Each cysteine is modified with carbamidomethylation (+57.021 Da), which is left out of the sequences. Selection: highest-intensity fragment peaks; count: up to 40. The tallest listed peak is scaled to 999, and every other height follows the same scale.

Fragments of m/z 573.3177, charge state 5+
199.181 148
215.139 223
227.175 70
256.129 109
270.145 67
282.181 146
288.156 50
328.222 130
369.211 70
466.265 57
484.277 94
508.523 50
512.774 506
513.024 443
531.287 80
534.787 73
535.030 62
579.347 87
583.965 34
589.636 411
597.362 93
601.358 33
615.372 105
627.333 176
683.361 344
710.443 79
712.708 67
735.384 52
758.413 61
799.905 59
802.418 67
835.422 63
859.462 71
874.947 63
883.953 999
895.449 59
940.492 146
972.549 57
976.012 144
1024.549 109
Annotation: 735.384 is y11^2; 799.905 is y12^2 +E; 835.422 is y13^2 +A; 883.953 is y14^2 +P; 589.636 is y14^3; 940.492 is y15^2 +L; 627.333 is y15^3; 976.012 is y16^2 +A; 1024.549 is y17^2 +P; 683.361 is y17^3; 215.139 is b2 +TL; 328.222 is b3 +L; 615.372 is b6 +ISS; 802.418 is y6-NH3; 874.947 is y14-H2O^2; 597.362 is b6-H2O; 710.443 is b7-H2O; 199.181 is int(LL-CO); 227.175 is int(LL); 256.129 is int(SPA); 270.145 is int(ISS-H2O); 282.181 is int(PAL); 288.156 is int(ISS); 369.211 is int(LSPA)
Call: TLLISSLSPALPAEHLEDRLFHQFK (very likely)
Mods: none | Monoisotopic mass: 2861.5440 Da | Mass error: +2.8 ppm | Share of listed intensity explained: 68% | Bond coverage: 10 of 24 | Protein match: Putative RNA-binding protein 15B (RBM15B, Q8NDT2) | Residues: 140-164

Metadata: The sample was sourced from Homo sapiens. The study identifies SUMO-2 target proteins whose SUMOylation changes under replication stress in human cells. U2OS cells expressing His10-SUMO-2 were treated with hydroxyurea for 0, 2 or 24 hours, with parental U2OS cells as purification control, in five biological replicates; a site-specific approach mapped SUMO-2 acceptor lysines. The sample: strain: U2OS; extract: His10-SUMO-2 conjugate purification (denaturing). Protease: trypsin. The spectra were recorded with HCD fragmentation.